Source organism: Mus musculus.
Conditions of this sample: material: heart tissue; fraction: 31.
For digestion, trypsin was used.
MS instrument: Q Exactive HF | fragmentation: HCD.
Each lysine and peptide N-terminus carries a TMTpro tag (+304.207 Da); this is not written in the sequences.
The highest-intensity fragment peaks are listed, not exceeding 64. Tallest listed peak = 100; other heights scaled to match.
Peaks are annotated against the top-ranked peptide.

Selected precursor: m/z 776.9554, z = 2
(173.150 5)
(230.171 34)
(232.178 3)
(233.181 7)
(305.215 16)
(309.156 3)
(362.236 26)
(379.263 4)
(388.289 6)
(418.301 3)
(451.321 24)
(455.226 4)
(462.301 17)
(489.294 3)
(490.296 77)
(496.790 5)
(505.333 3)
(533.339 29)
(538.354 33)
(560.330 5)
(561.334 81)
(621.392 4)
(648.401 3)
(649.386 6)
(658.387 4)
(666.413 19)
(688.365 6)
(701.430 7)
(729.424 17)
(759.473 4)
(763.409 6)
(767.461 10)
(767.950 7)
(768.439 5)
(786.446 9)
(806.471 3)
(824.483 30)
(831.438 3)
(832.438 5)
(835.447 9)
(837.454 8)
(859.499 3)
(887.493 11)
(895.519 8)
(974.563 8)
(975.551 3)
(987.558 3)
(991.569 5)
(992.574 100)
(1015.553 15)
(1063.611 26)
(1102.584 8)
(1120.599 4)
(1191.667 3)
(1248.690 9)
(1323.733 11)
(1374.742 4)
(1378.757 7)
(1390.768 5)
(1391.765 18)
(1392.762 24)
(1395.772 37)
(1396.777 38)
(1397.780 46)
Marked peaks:
mz,ion
451.321,y_1 +K
538.354,y_2 +S
666.413,y_3 +Q
767.461,y_4 +T
824.483,y_5 +G
895.519,y_6 +A
992.574,y_7 +P
496.790,y_7^2
1063.611,y_8 +A
1191.667,y_9 +Q
362.236,b_1 +G
490.296,b_2 +Q
561.334,b_3 +A
658.387,b_4 +P
729.424,b_5 +A
786.446,b_6 +G
887.493,b_7 +T
1015.553,b_8 +Q
1102.584,b_9 +S
648.401,y_3-18
649.386,y_3-17
806.471,y_5-18
974.563,y_7-18
975.551,y_7-17
462.301,a_2
533.339,a_3
701.430,a_5
859.499,a_7
987.558,a_8
767.950,p-18^2
768.439,p-17^2
455.226,int(PAGTQ)
305.215,cleaved tag
Candidates, best first: {"GQAPAGTQSK": "confident, 99%"}
Mods: only the fixed ones
Elemental formula: C54[13C]14H115N15[15N]4O21
Monoisotopic mass: 1551.8866 Da
Error: +6.2 ppm
Bonds covered: 9 of 9
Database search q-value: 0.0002
Observed mass: 1551.896 Da
Residues the ladder does not order: none